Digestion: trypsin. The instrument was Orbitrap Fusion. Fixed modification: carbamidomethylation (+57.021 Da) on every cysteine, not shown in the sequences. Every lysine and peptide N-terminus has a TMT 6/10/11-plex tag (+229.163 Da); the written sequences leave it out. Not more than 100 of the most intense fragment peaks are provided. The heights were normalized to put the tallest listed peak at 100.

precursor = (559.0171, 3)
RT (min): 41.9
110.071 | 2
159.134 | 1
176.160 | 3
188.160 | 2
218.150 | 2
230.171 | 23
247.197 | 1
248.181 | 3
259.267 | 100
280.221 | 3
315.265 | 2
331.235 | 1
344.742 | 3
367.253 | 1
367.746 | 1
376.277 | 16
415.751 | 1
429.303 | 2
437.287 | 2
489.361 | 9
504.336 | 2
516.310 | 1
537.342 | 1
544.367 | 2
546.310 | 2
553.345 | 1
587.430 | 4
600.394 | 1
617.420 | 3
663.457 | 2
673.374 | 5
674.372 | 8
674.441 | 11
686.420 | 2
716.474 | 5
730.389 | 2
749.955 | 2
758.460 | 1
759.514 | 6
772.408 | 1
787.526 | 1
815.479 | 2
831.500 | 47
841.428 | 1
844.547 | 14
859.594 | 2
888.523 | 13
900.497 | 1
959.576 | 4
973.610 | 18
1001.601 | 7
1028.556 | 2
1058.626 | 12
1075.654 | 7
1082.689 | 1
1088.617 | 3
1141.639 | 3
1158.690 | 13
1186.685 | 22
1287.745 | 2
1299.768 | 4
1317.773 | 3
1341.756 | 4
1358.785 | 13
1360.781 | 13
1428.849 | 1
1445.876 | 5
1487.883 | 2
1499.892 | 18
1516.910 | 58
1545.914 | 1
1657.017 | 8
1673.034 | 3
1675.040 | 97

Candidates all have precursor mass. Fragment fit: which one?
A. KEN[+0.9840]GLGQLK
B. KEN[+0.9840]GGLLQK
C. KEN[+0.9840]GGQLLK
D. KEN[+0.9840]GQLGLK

Choose A, KEN[+0.9840]GLGQLK. Compare the matched b and y ions: 16 for A, 13 for B, 12 for C and 12 for D.

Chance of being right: 99%
Explained peaks:
376.28 y1
489.36 y2
617.42 y3
674.44 y4
787.53 y5
844.55 y6
959.58 y7
1088.62 y8
587.43 b1
716.47 b2
831.50 b3
888.52 b4
1001.60 b5
1058.63 b6
1186.69 b7
1299.77 b8
600.39 y3-NH3
973.61 a5
1158.69 a7
553.35 precursor-NH3(3+)
1675.04 precursor
230.17 cleaved tag